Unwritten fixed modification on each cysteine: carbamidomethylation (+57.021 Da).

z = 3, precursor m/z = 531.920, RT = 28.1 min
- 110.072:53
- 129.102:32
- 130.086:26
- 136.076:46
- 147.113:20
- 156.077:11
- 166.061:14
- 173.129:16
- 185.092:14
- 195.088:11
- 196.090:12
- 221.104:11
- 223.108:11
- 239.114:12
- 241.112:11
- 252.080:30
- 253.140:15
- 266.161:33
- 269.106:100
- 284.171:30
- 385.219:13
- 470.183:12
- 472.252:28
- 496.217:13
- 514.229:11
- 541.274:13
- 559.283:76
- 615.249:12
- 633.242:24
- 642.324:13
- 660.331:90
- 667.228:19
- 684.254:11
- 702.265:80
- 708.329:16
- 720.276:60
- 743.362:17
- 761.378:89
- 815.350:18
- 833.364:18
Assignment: MHGGSYSLTTSSTHK
Match confidence: fairly confident, 90%
Monoisotopic mass: 1592.7253 Da
Intensity explained: 82%
Bonds covered: 11 of 14
Protein match: Ras-related protein Rab-40B (RAB40B, Q12829)
Residues: 236-250
Species: Homo sapiens
Order not shown by the fragments: M1-H2, G3-S5
Peak labels:
- 147.113: y1 +K
- 284.171: y2 +H
- 385.219: y3 +T
- 472.252: y4 +S
- 559.283: y5 +S
- 660.331: y6 +T
- 761.378: y7 +T
- 269.106: b2 +MH
- 470.183: b5 +GGS
- 633.242: b6 +Y
- 720.276: b7 +S
- 833.364: b8 +L
- 129.102: y1-H2O
- 130.086: y1-NH3
- 266.161: y2-H2O
- 541.274: y5-H2O
- 642.324: y6-H2O
- 743.362: y7-H2O
- 702.265: b7-H2O
- 815.350: b8-H2O
- 241.112: a2
- 195.088: int(HG)
- 221.104: int(TH-H2O)
- 239.114: int(TH)
- 110.072: Imm-H
- 136.076: Imm-Y

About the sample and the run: This sample is of Homo sapiens origin. Fragmentation type: HCD.